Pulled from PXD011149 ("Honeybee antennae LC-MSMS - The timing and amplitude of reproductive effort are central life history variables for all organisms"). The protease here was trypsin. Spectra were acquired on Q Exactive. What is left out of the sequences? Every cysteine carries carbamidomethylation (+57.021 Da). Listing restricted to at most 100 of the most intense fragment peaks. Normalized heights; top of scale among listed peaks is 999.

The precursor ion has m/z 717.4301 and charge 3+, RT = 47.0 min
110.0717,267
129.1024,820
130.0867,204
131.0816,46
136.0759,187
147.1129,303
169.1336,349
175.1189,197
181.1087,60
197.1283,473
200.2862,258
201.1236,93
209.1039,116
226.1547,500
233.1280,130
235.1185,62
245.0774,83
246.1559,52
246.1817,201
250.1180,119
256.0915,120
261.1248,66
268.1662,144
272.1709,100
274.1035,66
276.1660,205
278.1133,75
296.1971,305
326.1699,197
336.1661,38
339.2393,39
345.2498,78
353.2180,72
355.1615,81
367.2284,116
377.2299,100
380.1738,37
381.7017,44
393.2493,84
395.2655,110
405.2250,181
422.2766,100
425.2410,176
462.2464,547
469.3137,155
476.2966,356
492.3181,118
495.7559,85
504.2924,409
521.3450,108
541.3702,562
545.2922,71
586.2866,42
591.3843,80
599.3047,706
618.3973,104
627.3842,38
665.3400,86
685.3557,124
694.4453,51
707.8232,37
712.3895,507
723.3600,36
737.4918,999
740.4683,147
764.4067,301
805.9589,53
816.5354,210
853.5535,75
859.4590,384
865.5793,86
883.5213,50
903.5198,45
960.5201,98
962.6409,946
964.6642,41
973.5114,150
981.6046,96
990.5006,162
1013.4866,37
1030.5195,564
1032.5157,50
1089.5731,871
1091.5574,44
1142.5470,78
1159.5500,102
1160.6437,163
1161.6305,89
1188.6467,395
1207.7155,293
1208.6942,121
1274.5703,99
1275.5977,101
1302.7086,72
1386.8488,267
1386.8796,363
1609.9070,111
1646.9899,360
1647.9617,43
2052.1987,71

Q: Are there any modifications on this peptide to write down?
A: No modification to report.

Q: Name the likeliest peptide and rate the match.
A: VPVAHPYPVEVPKPVPVVVK
Est. probability: 98%

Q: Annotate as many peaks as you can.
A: 110.07 -> H immonium, 129.10 -> y1-H2O, 130.09 -> y1-NH3, 136.08 -> Y immonium, 147.11 -> y1, 169.13 -> a2, 181.11 -> int AH-CO, 197.13 -> b2, 209.10 -> int AH, 226.15 -> int PK, 233.13 -> int PY-CO, 235.12 -> int HP, 246.18 -> y2, 261.12 -> int PY, 268.17 -> int PVA, 296.20 -> b3, 326.17 -> int PVE, 345.25 -> y3, 393.25 -> int PVPV, 395.27 -> int VPVV, 405.23 -> int PVAH, 422.28 -> int VPKP, 425.24 -> int PVEV, 476.30 -> a5, 492.32 -> int PVPVV, 504.29 -> b5, 541.37 -> y5, 545.29 -> b10^2+, 586.29 -> int PYPVE, 591.38 -> int PVPVVV, 618.40 -> int PKPVPV, 665.34 -> int PVAHPY, 685.36 -> int PYPVEV, 737.49 -> y7, 764.41 -> b7, 865.58 -> y8, 883.52 -> y16-H2O^2+, 903.52 -> b17^2+, 962.64 -> y9, 1089.57 -> b10, 1160.64 -> a11, 1188.65 -> b11, 1386.88 -> y13, 1609.91 -> b15, 1646.99 -> y15

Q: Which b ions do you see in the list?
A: b2, b3, b5, b7, b10, b11, b15 and b17.